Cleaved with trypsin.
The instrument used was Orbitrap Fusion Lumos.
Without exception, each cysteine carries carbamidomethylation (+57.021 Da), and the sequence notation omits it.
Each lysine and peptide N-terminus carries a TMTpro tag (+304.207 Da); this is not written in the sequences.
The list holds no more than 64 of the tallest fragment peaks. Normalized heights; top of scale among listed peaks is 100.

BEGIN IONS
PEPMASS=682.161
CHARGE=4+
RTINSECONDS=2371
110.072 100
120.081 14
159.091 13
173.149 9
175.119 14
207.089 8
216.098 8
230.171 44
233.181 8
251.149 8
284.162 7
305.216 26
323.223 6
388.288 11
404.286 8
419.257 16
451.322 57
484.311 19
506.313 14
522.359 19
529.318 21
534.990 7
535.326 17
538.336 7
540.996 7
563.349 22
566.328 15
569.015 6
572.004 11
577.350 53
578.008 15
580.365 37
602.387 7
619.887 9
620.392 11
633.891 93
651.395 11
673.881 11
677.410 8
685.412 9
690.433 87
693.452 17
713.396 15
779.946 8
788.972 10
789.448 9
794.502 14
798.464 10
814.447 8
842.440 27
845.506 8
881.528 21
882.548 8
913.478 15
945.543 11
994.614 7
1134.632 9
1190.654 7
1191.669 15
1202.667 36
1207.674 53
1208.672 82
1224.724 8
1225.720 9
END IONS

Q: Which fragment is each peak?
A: 451.322 y1+; 580.365 y2+; 693.452 y3+; 794.502 y4+; 881.528 y5+; 994.614 y6+; 673.881 y9++; 484.311 b3++; 577.350 b4++; 633.891 b5++; 690.433 b6++; 506.313 b7+++; 535.326 b8+++; 578.008 b9+++; 216.098 internal SQ; 251.149 internal LH; 110.072 imm H; 159.091 imm W; 305.216 whole tag

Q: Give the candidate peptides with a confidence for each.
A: KETWILHSQISTIEK
Estimated confidence: secure, 99%

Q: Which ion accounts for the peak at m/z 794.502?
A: The peak at m/z 794.502 comes from y4+, that is, the last 4 residues (TIEK), charge 1+.